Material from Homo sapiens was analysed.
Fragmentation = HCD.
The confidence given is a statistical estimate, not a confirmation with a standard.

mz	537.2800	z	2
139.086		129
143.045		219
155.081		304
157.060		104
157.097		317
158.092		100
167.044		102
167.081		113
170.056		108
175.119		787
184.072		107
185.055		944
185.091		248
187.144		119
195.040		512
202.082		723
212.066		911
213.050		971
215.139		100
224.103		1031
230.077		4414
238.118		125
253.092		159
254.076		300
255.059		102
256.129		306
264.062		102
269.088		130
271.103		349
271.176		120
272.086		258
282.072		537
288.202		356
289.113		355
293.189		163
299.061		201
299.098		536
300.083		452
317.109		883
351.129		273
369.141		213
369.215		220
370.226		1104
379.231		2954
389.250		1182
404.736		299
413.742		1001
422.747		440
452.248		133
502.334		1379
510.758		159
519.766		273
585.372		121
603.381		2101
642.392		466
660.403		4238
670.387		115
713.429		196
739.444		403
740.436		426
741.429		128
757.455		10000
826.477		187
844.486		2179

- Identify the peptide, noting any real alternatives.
  DNSPGTLTLR
Reliability: 90%

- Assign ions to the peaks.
  175.119 y1 +R, 288.202 y2 +L, 389.250 y3 +T, 502.334 y4 +L, 603.381 y5 +T, 660.403 y6 +G, 757.455 y7 +P, 379.231 y7++, 844.486 y8 +S, 422.747 y8++, 230.077 b2 +DN, 317.109 b3 +S, 158.092 y1-NH3, 271.176 y2-NH3, 585.372 y5-H2O, 293.189 y5-H2O++, 642.392 y6-H2O, 739.444 y7-H2O, 370.226 y7-H2O++, 826.477 y8-H2O, 413.742 y8-H2O++, 212.066 b2-H2O, 213.050 b2-NH3, 299.098 b3-H2O, 300.083 b3-NH3, 202.082 a2, 289.113 a3, 155.081 internal PG, 157.097 internal SP-CO, 167.081 internal SP-H2O, 185.091 internal SP, 187.144 internal TL-CO, 215.139 internal TL, 238.118 internal PGT-H2O, 256.129 internal PGT, 369.215 internal PGTL

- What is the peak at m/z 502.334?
  m/z 502.334 is labelled y4, which refers to the last 4 residues (LTLR), charge 1+.

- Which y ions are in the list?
  y1, y2, y3, y4, y5, y6, y7 and y8.